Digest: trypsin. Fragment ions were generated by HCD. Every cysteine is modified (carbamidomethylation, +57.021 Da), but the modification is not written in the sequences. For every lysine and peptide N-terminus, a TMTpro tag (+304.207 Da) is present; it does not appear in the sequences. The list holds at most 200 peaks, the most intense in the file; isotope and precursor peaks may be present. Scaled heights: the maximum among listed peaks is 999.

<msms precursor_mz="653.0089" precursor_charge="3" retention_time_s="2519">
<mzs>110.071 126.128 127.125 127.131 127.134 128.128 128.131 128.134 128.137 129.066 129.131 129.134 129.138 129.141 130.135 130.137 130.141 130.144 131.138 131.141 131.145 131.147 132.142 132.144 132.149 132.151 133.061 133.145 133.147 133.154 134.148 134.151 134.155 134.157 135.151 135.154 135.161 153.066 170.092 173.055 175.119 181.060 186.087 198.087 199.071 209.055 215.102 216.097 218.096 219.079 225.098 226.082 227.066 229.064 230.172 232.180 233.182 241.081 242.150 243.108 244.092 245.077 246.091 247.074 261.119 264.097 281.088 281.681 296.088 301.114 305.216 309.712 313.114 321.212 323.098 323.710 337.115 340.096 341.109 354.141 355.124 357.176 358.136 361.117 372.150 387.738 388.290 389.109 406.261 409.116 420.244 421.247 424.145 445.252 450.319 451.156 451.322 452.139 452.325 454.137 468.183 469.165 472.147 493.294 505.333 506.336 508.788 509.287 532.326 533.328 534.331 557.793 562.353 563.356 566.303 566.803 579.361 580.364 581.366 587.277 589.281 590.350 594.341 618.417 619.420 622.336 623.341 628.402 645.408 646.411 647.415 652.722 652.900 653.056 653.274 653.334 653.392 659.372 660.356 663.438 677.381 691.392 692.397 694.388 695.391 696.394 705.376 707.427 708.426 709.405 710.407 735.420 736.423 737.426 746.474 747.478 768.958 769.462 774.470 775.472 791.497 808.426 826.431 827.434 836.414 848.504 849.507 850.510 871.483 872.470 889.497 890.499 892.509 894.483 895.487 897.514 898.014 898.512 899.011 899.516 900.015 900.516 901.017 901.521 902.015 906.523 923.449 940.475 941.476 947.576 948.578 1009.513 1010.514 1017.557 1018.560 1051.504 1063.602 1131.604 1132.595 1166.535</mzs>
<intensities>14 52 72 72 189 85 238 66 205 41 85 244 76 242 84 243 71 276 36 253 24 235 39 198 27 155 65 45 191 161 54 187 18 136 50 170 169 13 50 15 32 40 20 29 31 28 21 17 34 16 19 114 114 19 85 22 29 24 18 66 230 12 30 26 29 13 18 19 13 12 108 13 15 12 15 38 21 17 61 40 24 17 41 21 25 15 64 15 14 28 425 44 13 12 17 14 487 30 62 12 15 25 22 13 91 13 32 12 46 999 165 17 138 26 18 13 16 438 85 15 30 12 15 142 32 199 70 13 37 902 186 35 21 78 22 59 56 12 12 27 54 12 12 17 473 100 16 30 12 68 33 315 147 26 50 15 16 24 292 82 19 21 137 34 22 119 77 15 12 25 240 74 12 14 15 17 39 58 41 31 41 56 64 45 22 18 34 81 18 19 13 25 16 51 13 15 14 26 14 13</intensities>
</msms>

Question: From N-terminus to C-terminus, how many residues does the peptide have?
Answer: A total of 11 residues.

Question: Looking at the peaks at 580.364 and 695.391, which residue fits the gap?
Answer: Between the peaks lies a gap of 115.027, matching aspartate (D), for which the residue mass is 115.027.

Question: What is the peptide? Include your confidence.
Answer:
* DLIQDQNMDEK (firm)

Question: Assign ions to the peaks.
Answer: reporter 126.13; reporter 127.13; reporter 127.13; reporter 127.13; reporter 128.13; reporter 128.13; reporter 128.13; reporter 128.14; reporter 129.13; reporter 129.13; reporter 129.14; reporter 129.14; reporter 130.14; reporter 130.14; reporter 130.14; reporter 130.14; reporter 131.14; reporter 131.14; reporter 131.15; reporter 131.15; reporter 132.14; reporter 132.14; reporter 132.15; reporter 132.15; reporter 133.15; reporter 133.15; reporter 133.15; reporter 134.15; reporter 134.15; reporter 134.16; reporter 134.16; reporter 135.15; reporter 135.15; reporter 135.16; internal QD-CO 216.10; internal NM-CO 218.10; internal MD-CO 219.08; internal DE-H2O 227.07; internal IQ 242.15; internal QN 243.11; internal QD 244.09; internal DE 245.08; internal NM 246.09; internal MD 247.07; y2-H2O^2+ 281.68; cleaved tag 305.22; internal IQD 357.18; internal DQN 358.14; internal NMD 361.12; internal QDQ 372.15; b1 420.24; b1 isotope 421.25; y1 451.32; y1 isotope 452.33; a2 505.33; a2 isotope 506.34; b2 533.33; b2 isotope 534.33; y2-H2O 562.35; y2-H2O isotope 563.36; y2 580.36; y2 isotope 581.37; a3 618.42; a3 isotope 619.42; b3-H2O 628.40; b3 646.41; b3 isotope 647.42; y3-H2O 677.38; y3 695.39; y3 isotope 696.39; a4 746.47; a4 isotope 747.48; b4 774.47; b4 isotope 775.47; y4-H2O 808.43; y4 826.43; y4 isotope 827.43; b5-H2O 871.48; b5-NH3 872.47; b5 889.50; b5 isotope 890.50; y5-NH3 923.45; y5 940.48; y5 isotope 941.48; b6 1017.56; b6 isotope 1018.56; y6-NH3 1051.50; b7 1131.60; y7-NH3 1166.54

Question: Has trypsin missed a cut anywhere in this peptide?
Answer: Zero.

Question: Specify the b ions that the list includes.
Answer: b1, b2, b3, b4, b5, b6 and b7.